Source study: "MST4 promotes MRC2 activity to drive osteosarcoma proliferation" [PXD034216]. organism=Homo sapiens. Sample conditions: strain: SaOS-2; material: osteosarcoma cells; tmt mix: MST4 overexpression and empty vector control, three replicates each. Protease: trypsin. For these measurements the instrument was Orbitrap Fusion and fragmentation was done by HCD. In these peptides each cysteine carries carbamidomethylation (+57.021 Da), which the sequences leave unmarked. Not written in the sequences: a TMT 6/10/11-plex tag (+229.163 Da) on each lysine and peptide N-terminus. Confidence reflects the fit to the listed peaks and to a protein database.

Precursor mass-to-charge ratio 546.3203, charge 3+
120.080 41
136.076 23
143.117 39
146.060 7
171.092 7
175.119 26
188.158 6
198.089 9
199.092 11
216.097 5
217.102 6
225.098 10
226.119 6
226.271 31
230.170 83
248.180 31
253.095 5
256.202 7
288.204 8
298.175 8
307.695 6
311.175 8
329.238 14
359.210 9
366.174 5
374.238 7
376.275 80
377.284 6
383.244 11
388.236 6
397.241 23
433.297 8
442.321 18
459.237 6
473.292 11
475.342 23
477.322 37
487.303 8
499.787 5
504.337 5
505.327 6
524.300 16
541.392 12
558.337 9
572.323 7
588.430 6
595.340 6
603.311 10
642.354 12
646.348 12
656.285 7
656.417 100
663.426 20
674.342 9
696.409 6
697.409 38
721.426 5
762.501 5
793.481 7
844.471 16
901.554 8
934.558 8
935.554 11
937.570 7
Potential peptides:
- VLVDHFGYTK - very high
Elemental formula: C72[13C]8H123N15[15N]2O19; Calculated monoisotopic mass: 1635.9390 Da; Mass error: +0.0 ppm; Share of listed intensity explained: 50%; Bond coverage: 8 of 9; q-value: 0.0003; Organism: Homo sapiens; Measured neutral mass: 1635.939 Da
Fragment matches: 120.08 is imm. F; 136.08 is imm. Y; 230.17 is cleaved tag; 329.24 is b1; 376.28 is y1; 388.24 is b5-H2O²⁺; 397.24 is b5²⁺; 442.32 is b2; 477.32 is y2; 541.39 is b3; 646.35 is y9-NH3²⁺; 656.42 is b4; 697.41 is y4; 793.48 is b5; 844.47 is y5